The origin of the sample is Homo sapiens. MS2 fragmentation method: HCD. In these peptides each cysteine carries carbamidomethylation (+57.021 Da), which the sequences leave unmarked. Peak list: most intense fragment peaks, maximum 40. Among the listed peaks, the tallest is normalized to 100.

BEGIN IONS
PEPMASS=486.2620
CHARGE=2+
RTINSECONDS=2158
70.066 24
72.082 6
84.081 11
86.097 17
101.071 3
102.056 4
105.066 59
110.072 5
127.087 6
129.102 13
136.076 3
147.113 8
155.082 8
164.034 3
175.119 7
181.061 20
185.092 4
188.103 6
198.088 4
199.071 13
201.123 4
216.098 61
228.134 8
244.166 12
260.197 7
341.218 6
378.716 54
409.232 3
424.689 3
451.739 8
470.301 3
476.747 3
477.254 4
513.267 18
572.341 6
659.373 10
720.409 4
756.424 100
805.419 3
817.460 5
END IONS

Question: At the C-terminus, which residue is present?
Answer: K, lysine.

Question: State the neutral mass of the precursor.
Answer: From (m/z − 1.00728) × 2 we get 970.509 Da.

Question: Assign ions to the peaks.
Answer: 147.113 y1 +K | 244.166 y2 +P | 572.341 y5 +SLQ | 659.373 y6 +S | 756.424 y7 +P | 378.716 y7++ | 216.098 b2 +SQ | 129.102 y1-H2O | 198.088 b2-H2O | 199.071 b2-NH3 | 188.103 a2 | 477.254 precursor-H2O++ | 185.092 int PS | 201.123 int SL | 513.267 int PSSLQ | 70.066 Imm-P | 84.081 Imm-K-NH3 | 86.097 Imm-L/I | 101.071 Imm-Q

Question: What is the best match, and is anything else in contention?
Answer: SQPSSLQPK (confident)

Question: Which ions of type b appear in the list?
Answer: b2.

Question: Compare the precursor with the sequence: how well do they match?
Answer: Expected m/z 486.2615; deviation +1.1 ppm.

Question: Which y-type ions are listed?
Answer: y1, y2, y5, y6 and y7.

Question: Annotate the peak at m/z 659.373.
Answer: The peak at m/z 659.373 is assigned to y6, which represents the last 6 residues (SSLQPK), charge 1+.